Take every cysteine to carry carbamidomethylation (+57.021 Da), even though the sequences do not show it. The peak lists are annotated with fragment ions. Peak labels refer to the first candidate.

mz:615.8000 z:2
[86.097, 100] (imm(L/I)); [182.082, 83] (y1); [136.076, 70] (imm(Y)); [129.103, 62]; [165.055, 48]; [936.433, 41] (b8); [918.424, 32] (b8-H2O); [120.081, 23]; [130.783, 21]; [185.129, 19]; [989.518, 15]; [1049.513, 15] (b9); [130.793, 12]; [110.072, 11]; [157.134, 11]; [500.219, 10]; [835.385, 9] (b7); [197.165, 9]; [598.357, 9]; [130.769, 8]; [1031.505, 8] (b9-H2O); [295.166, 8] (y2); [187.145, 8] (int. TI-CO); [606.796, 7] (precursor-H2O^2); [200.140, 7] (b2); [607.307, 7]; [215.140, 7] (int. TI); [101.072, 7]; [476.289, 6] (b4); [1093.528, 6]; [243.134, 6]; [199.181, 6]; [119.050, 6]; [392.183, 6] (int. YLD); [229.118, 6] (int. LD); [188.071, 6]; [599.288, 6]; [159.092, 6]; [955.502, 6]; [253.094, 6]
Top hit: AKYLDEDTIY
Conf.: near certain, 99%
Next best: -
Elemental formula: C56H83N11O20 | Monoisotopic mass: 1229.5816 Da | Intensity explained: 56% | Source protein: S-adenosylmethionine synthase isoform type-2 (MAT2A, P31153) | Location: 233-242 | Species: Homo sapiens

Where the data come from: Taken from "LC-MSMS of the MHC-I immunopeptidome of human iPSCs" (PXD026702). Organism of origin: Homo sapiens. Keep in mind that nobody digested this sample with a protease before measuring it. The instrument in this experiment was Q Exactive HF.